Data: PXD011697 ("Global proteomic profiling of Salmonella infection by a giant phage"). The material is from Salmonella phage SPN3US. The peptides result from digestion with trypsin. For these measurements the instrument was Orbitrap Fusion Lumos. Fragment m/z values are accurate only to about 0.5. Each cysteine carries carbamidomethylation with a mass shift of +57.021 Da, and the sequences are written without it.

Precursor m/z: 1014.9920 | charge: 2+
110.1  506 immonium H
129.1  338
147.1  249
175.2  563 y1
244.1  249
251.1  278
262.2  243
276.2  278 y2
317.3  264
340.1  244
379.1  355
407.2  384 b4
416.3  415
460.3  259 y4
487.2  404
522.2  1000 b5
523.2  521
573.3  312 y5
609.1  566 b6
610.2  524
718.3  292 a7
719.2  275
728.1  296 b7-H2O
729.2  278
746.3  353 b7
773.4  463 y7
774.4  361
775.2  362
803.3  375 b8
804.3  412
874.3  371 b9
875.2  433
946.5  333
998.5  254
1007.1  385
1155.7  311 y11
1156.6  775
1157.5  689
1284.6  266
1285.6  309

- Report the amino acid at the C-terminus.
  Arginine, i.e. R.

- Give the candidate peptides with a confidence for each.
  (pyro)-QGTHDSHGAPLGDAEIALTR
Conf.: near certain
Close rivals: n/a

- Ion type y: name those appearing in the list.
  y1, y2, y4, y5, y7 and y11.

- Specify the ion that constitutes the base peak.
  That peak, m/z 522.2, is b5: the first 5 residues (QGTHD), charge 1+.